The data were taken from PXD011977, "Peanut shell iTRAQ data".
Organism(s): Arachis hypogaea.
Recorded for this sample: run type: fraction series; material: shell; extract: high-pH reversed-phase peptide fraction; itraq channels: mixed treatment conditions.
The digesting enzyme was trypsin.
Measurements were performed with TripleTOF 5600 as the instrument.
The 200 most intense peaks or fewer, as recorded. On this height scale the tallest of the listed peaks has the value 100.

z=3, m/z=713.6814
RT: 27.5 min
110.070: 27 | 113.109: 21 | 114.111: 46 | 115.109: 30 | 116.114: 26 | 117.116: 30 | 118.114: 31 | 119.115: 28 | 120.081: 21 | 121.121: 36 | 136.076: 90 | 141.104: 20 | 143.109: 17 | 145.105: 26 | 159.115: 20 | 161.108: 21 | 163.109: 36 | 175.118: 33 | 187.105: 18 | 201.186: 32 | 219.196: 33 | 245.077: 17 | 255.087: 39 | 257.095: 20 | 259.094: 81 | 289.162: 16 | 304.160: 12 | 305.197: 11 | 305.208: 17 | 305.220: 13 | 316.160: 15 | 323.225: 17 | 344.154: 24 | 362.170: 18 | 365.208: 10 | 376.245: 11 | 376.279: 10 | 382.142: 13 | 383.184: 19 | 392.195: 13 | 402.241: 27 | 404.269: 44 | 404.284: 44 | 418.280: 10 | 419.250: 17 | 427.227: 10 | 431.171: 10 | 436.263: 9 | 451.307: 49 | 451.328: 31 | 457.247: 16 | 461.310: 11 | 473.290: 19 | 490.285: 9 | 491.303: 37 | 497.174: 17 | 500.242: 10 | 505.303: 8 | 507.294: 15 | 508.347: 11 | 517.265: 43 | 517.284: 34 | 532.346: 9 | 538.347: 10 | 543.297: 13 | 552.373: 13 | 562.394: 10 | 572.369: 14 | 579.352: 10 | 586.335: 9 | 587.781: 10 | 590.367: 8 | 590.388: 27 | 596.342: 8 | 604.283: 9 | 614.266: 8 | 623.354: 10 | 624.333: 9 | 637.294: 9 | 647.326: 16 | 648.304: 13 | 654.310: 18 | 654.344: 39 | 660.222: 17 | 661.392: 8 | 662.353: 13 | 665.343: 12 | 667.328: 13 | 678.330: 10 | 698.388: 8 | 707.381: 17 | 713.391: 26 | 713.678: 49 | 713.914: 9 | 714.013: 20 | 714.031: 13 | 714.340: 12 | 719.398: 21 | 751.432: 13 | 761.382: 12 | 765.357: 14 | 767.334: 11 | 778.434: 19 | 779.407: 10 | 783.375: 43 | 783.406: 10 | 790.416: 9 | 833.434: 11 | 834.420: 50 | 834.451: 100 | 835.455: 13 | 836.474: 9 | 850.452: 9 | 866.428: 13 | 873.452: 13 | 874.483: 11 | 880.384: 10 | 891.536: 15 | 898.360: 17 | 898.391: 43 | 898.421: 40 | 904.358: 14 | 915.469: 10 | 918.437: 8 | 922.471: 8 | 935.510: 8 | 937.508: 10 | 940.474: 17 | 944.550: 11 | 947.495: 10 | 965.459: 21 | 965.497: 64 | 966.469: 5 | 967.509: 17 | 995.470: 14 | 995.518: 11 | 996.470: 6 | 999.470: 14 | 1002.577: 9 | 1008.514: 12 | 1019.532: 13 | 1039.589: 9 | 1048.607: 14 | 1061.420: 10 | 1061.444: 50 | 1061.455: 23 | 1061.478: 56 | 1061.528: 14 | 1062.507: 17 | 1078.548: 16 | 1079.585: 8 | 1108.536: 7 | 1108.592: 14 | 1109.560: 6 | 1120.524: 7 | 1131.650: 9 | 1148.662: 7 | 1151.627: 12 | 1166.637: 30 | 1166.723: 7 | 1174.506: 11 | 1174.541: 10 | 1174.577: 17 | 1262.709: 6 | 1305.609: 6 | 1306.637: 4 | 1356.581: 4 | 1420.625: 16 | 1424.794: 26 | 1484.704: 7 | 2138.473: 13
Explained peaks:
| m/z | ion |
|---|---|
| 175.118 | y1 +R |
| 289.162 | y2 +N |
| 402.241 | y3 +I |
| 517.265 | y4 +D |
| 654.344 | y5 +H |
| 783.375 | y6 +E |
| 392.195 | y6++ |
| 898.391 | y7 +D |
| 1061.455 | y8 +Y |
| 1174.541 | y9 +L |
| 587.781 | y9++ |
| 1305.609 | y10 +M |
| 1420.625 | y11 +D |
| 404.284 | b1 +[+304.2054]-V |
| 491.303 | b2 +S |
| 590.388 | b3 +V |
| 834.451 | b5 +ED |
| 965.497 | b6 +M |
| 500.242 | y4-NH3 |
| 637.294 | y5-NH3 |
| 765.357 | y6-H2O |
| 383.184 | y6-H2O++ |
| 880.384 | y7-H2O |
| 572.369 | b3-H2O |
| 947.495 | b6-H2O |
| 562.394 | a3 |
| 713.678 | precursor+++ |
| 110.070 | imm(H) |
| 136.076 | imm(Y) |
| 113.109 | reporter ion |
| 114.111 | reporter ion |
| 115.109 | reporter ion |
| 116.114 | reporter ion |
| 117.116 | reporter ion |
| 118.114 | reporter ion |
| 119.115 | reporter ion |
| 121.121 | reporter ion |
| 714.013 | precursor+++ isotope |
| 835.455 | b5 isotope |
Ranking:
1. [+304.2054]-VSVEDMLYDEHDINR (confident, 99%)
PTMs: an iTRAQ 8-plex tag on the N-terminus
Calculated mass: 2138.0257 Da
Mass error: -1.5 ppm
Order not fixed by the main ion series: none